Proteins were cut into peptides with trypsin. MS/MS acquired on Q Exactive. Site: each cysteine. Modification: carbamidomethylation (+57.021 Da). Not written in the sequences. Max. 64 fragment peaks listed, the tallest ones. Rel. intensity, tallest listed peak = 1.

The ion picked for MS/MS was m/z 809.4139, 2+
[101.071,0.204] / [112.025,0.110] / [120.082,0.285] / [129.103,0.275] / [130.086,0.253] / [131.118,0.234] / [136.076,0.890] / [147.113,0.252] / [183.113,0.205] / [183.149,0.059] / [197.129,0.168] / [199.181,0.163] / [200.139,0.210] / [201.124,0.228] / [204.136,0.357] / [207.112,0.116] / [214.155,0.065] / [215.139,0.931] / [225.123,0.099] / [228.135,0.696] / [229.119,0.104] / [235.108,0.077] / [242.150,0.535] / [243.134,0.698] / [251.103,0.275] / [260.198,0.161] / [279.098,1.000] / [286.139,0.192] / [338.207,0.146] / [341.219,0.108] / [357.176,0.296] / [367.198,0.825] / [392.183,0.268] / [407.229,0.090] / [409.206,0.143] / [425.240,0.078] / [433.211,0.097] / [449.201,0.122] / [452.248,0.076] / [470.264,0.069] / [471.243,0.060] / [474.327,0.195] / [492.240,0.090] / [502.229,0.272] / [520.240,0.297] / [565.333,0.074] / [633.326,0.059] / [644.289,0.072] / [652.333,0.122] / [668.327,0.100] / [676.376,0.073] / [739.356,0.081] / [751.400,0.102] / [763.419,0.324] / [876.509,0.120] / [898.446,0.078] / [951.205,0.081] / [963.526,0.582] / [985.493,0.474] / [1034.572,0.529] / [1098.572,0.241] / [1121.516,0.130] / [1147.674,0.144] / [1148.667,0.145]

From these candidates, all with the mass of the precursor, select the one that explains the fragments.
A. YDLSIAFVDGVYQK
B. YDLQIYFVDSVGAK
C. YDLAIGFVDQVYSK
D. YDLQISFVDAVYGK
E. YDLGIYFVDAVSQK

Option: D; peptide: YDLQISFVDAVYGK. A count of matched b and y ions gives 3 for A, 7 for B, 6 for C, 10 for D and 4 for E.

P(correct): 0.99
Fragment annotation: 147.113 (y1), 204.136 (y2), 367.198 (y3), 652.333 (y6), 751.400 (y7), 985.493 (y9), 279.098 (b2), 392.183 (b3), 520.240 (b4), 633.326 (b5), 129.103 (y1-18), 130.086 (y1-17), 502.229 (b4-18), 251.103 (a2), 286.139 (int(VDA)), 357.176 (int(DLQ)), 433.211 (int(FVDA)), 449.201 (int(SFVD)), 470.264 (int(DLQI)), 101.071 (immonium Q), 120.082 (immonium F), 136.076 (immonium Y)